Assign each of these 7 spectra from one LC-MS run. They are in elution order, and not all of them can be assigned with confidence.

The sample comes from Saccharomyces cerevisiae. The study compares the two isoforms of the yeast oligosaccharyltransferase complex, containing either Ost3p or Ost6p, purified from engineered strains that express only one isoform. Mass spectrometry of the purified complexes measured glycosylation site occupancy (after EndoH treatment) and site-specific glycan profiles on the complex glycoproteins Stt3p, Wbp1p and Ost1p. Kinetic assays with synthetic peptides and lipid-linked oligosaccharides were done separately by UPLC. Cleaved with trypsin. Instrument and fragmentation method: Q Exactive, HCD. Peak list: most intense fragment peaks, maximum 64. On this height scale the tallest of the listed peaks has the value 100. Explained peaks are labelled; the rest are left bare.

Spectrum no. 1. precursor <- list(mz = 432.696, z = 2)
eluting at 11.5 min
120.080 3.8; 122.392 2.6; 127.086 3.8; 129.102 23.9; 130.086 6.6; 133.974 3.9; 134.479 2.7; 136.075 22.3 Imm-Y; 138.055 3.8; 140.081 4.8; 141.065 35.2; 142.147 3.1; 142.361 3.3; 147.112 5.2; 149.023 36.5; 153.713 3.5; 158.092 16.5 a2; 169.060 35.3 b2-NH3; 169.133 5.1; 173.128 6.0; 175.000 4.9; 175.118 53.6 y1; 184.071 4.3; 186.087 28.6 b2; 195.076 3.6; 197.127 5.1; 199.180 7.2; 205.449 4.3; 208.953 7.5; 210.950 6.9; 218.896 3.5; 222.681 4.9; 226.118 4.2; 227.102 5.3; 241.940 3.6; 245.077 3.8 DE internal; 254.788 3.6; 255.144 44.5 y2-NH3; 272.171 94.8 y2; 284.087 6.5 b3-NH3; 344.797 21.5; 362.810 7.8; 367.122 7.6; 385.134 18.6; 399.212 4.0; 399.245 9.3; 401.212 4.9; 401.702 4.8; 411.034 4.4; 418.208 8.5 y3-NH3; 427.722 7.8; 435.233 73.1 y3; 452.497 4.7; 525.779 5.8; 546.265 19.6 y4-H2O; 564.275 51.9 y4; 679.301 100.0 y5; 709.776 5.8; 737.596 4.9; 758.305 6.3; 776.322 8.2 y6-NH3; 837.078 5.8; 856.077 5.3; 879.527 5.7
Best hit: ANDEYPR, very high, 99%
From protein: Dolichyl-diphosphooligosaccharide--protein glycosyltransferase subunit WBP1 (WBP1, P33767); Protein positions: 379-385; Stretches of unproven order: A1-N2

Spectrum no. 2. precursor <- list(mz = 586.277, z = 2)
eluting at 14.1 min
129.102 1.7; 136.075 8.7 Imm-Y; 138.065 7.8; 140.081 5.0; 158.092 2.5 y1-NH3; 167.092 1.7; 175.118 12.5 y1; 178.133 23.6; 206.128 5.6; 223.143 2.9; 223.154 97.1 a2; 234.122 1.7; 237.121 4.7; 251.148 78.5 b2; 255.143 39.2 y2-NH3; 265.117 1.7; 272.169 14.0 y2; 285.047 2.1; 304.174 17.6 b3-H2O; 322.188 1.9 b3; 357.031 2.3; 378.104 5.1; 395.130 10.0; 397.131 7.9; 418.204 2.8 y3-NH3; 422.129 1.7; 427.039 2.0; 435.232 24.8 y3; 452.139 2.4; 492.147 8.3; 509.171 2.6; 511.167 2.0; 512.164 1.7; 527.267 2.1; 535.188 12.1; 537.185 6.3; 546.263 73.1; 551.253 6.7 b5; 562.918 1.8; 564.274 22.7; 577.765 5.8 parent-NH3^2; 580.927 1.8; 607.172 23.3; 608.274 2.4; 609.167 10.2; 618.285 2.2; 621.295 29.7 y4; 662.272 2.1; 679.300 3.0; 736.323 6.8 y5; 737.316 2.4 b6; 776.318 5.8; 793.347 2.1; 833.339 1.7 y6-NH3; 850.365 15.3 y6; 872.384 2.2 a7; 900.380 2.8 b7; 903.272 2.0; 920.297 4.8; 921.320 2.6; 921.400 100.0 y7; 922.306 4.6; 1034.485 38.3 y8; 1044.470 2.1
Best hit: HLANDE[+57.0215]YPR, low, 40% / HLAND[+57.0215]EYPR, very low, 35%

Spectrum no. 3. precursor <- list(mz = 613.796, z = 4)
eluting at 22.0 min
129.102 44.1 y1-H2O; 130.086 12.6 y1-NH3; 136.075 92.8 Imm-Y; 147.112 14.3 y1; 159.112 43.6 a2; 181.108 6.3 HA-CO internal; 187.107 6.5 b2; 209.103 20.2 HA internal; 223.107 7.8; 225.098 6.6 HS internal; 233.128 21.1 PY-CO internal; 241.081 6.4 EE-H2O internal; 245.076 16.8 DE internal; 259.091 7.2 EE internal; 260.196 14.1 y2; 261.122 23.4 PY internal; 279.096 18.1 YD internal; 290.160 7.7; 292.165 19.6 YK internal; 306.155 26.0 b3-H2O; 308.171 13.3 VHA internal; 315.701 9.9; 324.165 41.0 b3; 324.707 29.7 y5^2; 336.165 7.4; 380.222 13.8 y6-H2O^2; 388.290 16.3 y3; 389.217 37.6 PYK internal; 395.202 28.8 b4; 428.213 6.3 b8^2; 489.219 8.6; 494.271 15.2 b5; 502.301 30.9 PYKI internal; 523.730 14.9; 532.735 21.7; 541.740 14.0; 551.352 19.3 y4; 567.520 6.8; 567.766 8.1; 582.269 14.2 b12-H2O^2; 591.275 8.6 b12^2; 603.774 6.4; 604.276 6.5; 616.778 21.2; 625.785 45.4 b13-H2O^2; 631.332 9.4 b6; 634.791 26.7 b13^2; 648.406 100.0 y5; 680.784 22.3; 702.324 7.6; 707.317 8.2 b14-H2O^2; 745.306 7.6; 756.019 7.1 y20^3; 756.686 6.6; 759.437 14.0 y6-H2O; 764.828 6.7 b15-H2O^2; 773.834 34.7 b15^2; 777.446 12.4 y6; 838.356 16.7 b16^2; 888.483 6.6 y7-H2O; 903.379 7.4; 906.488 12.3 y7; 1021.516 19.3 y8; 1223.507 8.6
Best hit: SVHAVHSHAD[-18.0106]GTSYDEEPYKIK, moderate, 70% / SVHAVHSHADGT[-18.0106]SYDEEPYKIK, very low, 15%
From protein: Dolichyl-diphosphooligosaccharide--protein glycosyltransferase subunit WBP1 (WBP1, P33767); Protein positions: 266-287

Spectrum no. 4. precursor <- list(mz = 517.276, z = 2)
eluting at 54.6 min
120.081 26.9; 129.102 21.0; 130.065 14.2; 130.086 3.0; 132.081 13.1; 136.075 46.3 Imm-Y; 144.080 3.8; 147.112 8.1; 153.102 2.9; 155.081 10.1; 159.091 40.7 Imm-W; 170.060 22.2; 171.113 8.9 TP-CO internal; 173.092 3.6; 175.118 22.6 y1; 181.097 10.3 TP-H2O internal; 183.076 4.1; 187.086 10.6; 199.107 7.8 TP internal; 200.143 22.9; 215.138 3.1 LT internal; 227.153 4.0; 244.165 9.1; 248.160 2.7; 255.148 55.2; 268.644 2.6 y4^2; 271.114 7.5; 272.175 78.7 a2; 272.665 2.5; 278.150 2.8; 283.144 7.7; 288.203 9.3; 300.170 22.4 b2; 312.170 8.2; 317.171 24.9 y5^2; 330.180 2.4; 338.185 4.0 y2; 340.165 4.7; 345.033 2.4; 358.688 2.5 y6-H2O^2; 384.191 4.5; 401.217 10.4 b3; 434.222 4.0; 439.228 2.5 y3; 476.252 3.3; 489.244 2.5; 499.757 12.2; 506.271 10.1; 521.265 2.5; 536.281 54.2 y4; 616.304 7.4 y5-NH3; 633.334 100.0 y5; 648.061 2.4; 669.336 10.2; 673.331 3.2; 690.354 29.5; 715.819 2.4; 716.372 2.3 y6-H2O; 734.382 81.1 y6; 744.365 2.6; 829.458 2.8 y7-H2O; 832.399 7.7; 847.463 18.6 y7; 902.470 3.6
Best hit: WLTPPTYR, very high, 99%
From protein: Protein RCR2 (RCR2, Q03446); Protein positions: 78-85; Stretches of unproven order: none

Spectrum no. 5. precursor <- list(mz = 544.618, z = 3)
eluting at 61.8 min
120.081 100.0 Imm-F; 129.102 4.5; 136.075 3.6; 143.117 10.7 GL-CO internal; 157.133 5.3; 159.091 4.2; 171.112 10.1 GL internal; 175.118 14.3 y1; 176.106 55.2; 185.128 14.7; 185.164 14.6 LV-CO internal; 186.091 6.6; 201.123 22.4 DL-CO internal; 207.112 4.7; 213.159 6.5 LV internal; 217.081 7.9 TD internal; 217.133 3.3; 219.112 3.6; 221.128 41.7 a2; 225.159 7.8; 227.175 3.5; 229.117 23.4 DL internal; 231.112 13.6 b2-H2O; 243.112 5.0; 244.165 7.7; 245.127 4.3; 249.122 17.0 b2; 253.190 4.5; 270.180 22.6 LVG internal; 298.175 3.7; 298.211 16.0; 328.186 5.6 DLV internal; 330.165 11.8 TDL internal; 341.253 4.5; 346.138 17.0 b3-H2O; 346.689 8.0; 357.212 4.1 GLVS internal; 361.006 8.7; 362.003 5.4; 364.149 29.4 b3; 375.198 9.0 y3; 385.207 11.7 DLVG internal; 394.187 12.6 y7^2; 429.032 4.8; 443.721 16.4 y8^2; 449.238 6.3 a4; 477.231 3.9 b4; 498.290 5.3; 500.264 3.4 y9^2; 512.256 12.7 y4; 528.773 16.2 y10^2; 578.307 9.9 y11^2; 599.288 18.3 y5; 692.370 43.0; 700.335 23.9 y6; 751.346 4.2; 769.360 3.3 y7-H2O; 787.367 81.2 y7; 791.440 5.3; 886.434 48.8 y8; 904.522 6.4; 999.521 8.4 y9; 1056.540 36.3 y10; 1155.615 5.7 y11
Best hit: FTDLVGLVSTSHAER, very high, 99%
From protein: Dolichyl-diphosphooligosaccharide--protein glycosyltransferase subunit 1 (OST1, P41543); Protein positions: 304-318; Stretches of unproven order: F1-T2, A13-E14

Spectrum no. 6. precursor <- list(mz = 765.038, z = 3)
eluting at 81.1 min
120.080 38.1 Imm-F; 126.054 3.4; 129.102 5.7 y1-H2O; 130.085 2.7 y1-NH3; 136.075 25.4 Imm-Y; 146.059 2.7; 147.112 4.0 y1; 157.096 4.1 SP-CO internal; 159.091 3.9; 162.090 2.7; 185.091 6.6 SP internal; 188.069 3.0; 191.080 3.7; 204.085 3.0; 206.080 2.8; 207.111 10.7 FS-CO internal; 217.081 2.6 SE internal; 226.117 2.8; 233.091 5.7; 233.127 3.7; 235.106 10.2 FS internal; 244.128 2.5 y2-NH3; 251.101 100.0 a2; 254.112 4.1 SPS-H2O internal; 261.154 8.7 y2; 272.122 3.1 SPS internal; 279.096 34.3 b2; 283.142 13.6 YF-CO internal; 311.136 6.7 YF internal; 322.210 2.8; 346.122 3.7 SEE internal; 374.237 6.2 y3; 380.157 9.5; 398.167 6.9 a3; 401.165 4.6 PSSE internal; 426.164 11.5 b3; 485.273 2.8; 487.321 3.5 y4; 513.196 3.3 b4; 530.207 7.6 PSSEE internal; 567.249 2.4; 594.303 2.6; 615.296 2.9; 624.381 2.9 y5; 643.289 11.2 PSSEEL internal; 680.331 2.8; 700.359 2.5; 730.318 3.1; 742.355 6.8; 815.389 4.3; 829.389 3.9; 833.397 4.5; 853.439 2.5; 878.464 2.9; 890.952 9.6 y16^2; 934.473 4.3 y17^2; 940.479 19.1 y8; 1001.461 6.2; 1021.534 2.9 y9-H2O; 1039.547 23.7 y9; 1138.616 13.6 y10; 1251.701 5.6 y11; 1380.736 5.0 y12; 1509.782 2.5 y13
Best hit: DYFSPSSEELVVSS[+27.9949]NHLLNK, moderate, 80% / DYFSPSSEELVVS[+27.9949]SNHLLNK, very low, 10%
From protein: Dolichyl-diphosphooligosaccharide--protein glycosyltransferase subunit WBP1 (WBP1, P33767); Protein positions: 142-161

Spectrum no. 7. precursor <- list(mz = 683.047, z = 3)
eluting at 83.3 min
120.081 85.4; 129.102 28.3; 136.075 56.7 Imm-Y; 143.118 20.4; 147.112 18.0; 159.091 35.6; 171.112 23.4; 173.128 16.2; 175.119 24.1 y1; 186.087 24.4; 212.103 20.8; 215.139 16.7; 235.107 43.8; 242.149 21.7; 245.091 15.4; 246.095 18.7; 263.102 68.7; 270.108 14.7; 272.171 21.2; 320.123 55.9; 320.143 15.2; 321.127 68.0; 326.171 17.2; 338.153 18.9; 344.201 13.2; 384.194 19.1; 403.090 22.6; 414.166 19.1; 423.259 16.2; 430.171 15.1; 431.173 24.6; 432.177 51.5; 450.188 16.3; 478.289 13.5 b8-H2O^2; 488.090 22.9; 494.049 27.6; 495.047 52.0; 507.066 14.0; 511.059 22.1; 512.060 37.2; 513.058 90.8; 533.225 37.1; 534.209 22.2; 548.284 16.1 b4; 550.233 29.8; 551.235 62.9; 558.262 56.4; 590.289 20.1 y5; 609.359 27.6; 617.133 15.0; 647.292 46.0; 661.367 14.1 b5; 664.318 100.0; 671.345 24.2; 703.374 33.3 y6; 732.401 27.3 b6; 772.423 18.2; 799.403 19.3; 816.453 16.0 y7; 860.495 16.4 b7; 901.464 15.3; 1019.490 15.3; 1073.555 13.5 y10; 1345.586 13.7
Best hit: YRIDLAKLDAALLQEASR picked at isotope +1, high, 90%
From protein: Dolichyl-diphosphooligosaccharide--protein glycosyltransferase subunit SWP1 (SWP1, Q02795); Protein positions: 111-128; Stretches of unproven order: Y1-D4, D9-A11, Q14-S17